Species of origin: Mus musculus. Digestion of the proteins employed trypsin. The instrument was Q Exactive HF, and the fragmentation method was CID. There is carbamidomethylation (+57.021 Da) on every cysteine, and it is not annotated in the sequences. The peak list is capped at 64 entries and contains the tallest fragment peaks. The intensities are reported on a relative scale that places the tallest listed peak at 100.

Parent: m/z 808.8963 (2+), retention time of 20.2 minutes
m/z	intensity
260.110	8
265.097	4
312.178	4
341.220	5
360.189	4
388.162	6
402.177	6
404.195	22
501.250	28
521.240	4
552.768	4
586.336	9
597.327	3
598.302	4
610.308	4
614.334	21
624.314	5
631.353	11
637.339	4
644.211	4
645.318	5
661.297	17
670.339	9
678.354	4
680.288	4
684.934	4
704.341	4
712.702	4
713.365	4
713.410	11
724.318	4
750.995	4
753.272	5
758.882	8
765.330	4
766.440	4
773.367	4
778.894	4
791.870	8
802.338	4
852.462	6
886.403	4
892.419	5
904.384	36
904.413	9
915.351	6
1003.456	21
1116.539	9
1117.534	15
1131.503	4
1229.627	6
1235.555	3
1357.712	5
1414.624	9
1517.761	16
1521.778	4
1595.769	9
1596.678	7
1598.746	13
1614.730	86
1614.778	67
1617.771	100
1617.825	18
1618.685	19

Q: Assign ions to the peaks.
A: y3 +PCK = 404.195; y5 +QE = 661.297; y7 +NE = 904.384; y8 +V = 1003.456; y9 +L = 1116.539; y10 +L = 1229.627; b2 +VC = 260.110; b3 +Q = 388.162; b4 +L = 501.250; b5 +L = 614.334; b6 +V = 713.410; y11-18^2 = 670.339; a5 = 586.336

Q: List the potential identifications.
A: VCQLLVNEQEPCK
Assignment confidence: firm, 99%
Close rivals: -